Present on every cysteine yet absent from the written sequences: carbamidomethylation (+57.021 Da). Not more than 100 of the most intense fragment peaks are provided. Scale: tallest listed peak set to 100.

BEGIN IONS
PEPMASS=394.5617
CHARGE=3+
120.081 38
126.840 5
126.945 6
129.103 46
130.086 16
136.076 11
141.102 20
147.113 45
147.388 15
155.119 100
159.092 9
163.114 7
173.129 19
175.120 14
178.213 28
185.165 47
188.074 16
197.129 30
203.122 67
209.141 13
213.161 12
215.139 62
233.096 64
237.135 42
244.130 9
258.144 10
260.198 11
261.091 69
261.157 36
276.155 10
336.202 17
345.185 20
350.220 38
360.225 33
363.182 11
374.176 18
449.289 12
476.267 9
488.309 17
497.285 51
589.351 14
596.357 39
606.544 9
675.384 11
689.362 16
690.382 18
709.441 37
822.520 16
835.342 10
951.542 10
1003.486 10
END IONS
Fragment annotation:
m/z 147.113: y1+ +K
m/z 261.157: y2+ +N
m/z 360.225: y3+ +V
m/z 497.285: y4+ +H
m/z 596.357: y5+ +V
m/z 709.441: y6+ +L
m/z 822.520: y7+ +L
m/z 129.103: y1-H2O+
m/z 130.086: y1-NH3+
m/z 244.130: y2-NH3+
m/z 203.122: a2+
m/z 336.202: int VHV
m/z 350.220: int LVH
m/z 374.176: int MEL
m/z 449.289: int LVHV
Plausible peptides:
1. VMELLVHVNK: 0.99
Mods: none | Theoretical neutral mass: 1180.6638 Da | Precursor mass error: -0.5 ppm | Intensity explained: 37% | Bond coverage: 7 of 9 | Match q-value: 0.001 | Measured neutral mass: 1180.663 Da | Stretches of unproven order: V1-E3

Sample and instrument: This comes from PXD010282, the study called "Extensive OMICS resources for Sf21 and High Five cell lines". Organisms in this study: Spodoptera frugiperda and Trichoplusia ni. The peptides come from proteins digested with trypsin. The peak lists were processed by MaxQuant, which moves fragments of known charge to their 1+ m/z.